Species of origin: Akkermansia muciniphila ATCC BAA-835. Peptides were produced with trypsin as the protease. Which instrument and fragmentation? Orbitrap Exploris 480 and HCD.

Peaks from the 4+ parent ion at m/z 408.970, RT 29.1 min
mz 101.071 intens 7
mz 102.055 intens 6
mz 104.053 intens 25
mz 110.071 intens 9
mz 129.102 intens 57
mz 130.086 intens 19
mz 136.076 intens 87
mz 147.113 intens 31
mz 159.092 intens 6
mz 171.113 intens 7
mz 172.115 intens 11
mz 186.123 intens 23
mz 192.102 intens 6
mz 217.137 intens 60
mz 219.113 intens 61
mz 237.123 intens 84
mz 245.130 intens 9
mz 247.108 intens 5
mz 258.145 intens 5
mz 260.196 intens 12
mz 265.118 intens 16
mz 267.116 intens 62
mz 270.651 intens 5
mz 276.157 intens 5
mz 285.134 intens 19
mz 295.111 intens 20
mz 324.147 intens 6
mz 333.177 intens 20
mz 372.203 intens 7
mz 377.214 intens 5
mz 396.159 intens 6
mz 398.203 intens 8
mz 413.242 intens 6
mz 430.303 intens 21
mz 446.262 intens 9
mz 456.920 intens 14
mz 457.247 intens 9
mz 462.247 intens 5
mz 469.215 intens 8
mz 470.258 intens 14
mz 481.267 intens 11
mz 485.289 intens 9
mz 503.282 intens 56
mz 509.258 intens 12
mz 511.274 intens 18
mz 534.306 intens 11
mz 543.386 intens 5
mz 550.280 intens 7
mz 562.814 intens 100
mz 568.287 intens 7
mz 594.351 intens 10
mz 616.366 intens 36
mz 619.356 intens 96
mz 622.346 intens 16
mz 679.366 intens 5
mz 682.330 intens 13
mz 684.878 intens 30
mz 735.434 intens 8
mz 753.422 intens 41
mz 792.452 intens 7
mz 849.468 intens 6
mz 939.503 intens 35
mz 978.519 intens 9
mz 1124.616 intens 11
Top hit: TYMIGKWHLGLGEK (prob. 0.99)
Modifications: none
Bonds covered: 13 of 13
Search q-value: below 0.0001
Protein match: Sulfatase (Amuc_0121, B2ULS2)
Observed mass: 1631.851 Da
Order taken from the database: none
Matched peaks: 147.113 (y1 +K), 276.157 (y2 +E), 333.177 (y3 +G), 446.262 (y4 +L), 503.282 (y5 +G), 616.366 (y6 +L), 753.422 (y7 +H), 377.214 (y7++), 939.503 (y8 +W), 470.258 (y8++), 534.306 (y9++ +K), 1124.616 (y10 +G), 562.814 (y10++), 619.356 (y11++ +I), 413.242 (y11+++), 684.878 (y12++ +M), 456.920 (y12+++), 511.274 (y13+++ +Y), 265.118 (b2 +TY), 396.159 (b3 +M), 509.258 (b8++), 679.366 (b12++), 129.102 (y1-H2O), 130.086 (y1-NH3), 258.145 (y2-H2O), 247.108 (b2-H2O), 237.123 (a2), 171.113 (internal IG), 186.123 (internal GK), 217.137 (internal MI-CO), 245.130 (internal MI), 267.116 (internal YM-CO), 295.111 (internal YM), 324.147 (internal WH), 372.203 (internal GKW), 485.289 (internal IGKW), 102.055 (imm. E), 104.053 (imm. M), 110.071 (imm. H), 136.076 (imm. Y), 159.092 (imm. W)
Another precursor seems to contribute: FHPSVNLGILK, 3+, precursor 408.91. Ions: 260.196 (y2), 285.134 (b2), 430.303 (y4), 543.386 (y5), 568.287 (b5), 682.330 (b6)